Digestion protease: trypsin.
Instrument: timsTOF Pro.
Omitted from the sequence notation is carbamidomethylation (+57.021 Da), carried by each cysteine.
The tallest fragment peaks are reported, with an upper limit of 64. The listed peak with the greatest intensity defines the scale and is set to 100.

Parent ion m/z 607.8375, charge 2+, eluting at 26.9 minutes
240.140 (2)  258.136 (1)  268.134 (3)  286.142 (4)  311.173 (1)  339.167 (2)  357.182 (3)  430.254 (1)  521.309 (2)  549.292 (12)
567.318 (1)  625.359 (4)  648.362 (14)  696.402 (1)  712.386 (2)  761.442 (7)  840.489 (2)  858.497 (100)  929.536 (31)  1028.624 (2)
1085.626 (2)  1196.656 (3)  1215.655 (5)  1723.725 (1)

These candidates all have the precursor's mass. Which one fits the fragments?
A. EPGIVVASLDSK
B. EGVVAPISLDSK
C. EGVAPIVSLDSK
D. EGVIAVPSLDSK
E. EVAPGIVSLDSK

It is C, EGVAPIVSLDSK.

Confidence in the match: almost certain
Matched peaks: {"549.292": "y5", "648.362": "y6", "761.442": "y7", "858.497": "y8", "929.536": "y9", "1085.626": "y11", "286.142": "b3", "357.182": "b4", "567.318": "b6", "840.489": "y8-H2O", "268.134": "b3-H2O", "339.167": "b4-H2O", "625.359": "int(PIVSLD)"}